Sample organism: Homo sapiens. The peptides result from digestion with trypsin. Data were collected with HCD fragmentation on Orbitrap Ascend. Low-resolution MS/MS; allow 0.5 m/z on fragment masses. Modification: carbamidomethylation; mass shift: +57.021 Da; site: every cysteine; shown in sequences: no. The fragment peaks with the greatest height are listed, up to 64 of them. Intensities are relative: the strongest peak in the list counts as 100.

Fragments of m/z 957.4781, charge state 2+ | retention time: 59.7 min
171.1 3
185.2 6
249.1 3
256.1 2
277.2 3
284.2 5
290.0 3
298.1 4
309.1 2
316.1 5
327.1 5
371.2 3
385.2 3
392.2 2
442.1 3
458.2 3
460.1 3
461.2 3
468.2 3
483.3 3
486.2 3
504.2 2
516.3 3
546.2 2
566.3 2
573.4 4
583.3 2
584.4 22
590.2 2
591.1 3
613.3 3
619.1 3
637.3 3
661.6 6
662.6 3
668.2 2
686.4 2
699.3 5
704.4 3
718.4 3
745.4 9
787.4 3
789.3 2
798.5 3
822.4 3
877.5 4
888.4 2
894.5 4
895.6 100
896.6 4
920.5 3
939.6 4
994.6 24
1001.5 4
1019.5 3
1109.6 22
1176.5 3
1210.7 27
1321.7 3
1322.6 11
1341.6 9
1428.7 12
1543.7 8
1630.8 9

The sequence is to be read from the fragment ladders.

A precursor at m/z 957.4781 with charge 2+ means a neutral mass of 1912.942 Da.

y ions read from the C-terminal end; the starting point is water plus a proton (19.018):
y? 185.2: +166.2 = an open gap
y? 256.1: +70.9 = A
y? 327.1: +71.0 = A
y? 483.3: +156.2 = possibly R, or G + V (order not shown)
y? 584.4: +101.1 = T
y? 699.3: +114.9 = D
y? 798.5: +99.2 = V
y? 895.6: +97.1 = P
y? 994.6: +99.0 = V
y? 1109.6: +115.0 = D
y? 1210.7: +101.1 = T
y? 1341.6: +130.9 = M
y? 1428.7: +87.1 = S
y? 1543.7: +115.0 = D
y? 1630.8: +87.1 = S
Difference between MH+ and the last y ion: 283.1 = possibly P + W (order not shown)

From the N-terminus, the b series, with one proton (1.007) as its origin:
b2 171.1: +170.1 = possibly A + V, or G + L/I (order not shown)
b3 284.2: +113.1 = L/I
b4 371.2: +87.0 = S
b5 486.2: +115.0 = D
b6 573.4: +87.2 = S
b7 704.4: +131.0 = M
b9 920.5: +216.1 = possibly D + T, or E + S (order not shown)
b10 1019.5: +99.0 = V

That gives [170.1 Da]LSDSMTDVPVDT[156.2 Da]AA[166.2 Da]; these steps do not settle the rest. Each L may be isoleucine.

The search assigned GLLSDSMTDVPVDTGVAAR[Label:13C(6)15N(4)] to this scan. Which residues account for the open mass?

The gap of 170.1 is GL, calculated 170.106.
The gap of 156.2 is GV, calculated 156.090.
The gap of 166.2 is R[Label:13C(6)15N(4)], calculated 166.109.
The whole peptide comes to 1912.944 Da, against 1912.942 measured.

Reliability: firm, 99%
Peak identities:
b2 171.1
y1 185.2
y2 256.1
b3 284.2
y3-H2O 309.1
y3 327.1
b4 371.2
a5 458.2
b5-H2O 468.2
y5 483.3
b5 486.2
y6-H2O 566.3
b6 573.4
y6 584.4
b7-H2O 686.4
y7 699.3
b7 704.4
b8-H2O 787.4
y8 798.5
y9-H2O 877.5
y9 895.6
y9 isotope 896.6
b9 920.5
y10 994.6
b10-H2O 1001.5
b10 1019.5
y11 1109.6
y12 1210.7
y13 1341.6
y14 1428.7
y15 1543.7
y16 1630.8